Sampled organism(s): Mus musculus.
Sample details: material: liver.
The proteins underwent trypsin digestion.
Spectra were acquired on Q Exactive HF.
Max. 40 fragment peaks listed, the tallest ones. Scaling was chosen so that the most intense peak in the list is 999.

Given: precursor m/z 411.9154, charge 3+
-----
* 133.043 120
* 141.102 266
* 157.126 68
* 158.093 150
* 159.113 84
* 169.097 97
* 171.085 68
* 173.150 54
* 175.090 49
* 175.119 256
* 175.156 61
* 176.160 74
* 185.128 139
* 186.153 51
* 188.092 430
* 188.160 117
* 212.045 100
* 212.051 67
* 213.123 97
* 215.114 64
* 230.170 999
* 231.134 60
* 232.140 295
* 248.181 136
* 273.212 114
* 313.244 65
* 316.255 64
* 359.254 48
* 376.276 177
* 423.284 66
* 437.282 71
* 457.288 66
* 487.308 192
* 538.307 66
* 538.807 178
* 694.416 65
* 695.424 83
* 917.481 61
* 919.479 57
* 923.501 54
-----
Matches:
1. (+229.16)-GK(+229.16)TQEGR (98%)
Formula: C46[13C]8H94N14[15N]2O16
Share of listed intensity explained: 34%
Cleavages seen: 3 of 6
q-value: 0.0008
Residues whose order the peaks leave open: G1-Q4
Identified fragments: {"158.093": "y1-17", "175.119": "y1", "215.114": "y2-17", "230.170": "tag ion", "232.140": "y2", "437.282": "b4^2+"}